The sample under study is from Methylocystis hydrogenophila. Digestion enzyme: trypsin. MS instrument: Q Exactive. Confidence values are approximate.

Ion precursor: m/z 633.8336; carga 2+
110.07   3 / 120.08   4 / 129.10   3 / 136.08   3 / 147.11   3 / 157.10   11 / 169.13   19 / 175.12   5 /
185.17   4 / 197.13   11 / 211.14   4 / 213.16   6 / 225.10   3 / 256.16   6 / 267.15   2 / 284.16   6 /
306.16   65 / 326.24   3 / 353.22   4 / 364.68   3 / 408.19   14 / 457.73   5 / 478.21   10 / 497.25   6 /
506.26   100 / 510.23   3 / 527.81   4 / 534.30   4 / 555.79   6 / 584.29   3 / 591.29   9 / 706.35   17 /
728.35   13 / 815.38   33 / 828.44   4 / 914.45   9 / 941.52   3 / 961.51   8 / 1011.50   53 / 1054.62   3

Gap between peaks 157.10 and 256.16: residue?
The interval measures 99.06 and matches valine (V), residue mass 99.07.

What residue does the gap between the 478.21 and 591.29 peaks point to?
The gap equals 113.08 and corresponds to leucine or isoleucine (L/I), which has a residue mass of 113.08.

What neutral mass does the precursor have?
Taking the proton mass 1.00728 off the m/z and then multiplying by 2 gives 1265.653 Da.

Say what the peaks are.
H immonium (110.07), a2 (129.10), b2 (157.10), VP-CO internal (169.13), y1 (175.12), VP internal (197.13), SH internal (225.10), b3 (256.16), PVS internal (284.16), y2 (306.16), b4 (353.22), y6^2 (364.68), y7^2 (408.19), y8^2 (457.73), y4 (478.21), y9-H2O^2 (497.25), y9^2 (506.26), PVSHL internal (534.30), y10^2 (555.79), y5 (591.29), y6 (728.35), y7 (815.38), y8 (914.45), b10 (961.51), y9 (1011.50)

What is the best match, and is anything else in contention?
VGVPVSHLGDMR (99%)

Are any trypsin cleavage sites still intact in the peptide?
Missed sites: 0.

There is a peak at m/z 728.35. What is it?
The peak at m/z 728.35 is the ion y6, which here means the last 6 residues (HLGDMR), charge 1+.

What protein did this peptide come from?
Methylmalonyl-CoA mutase (LMG27198_00650, A0A9W6LQ01, Methylocystis echinoides), residues 68 to 79 (shared; other genes: 2).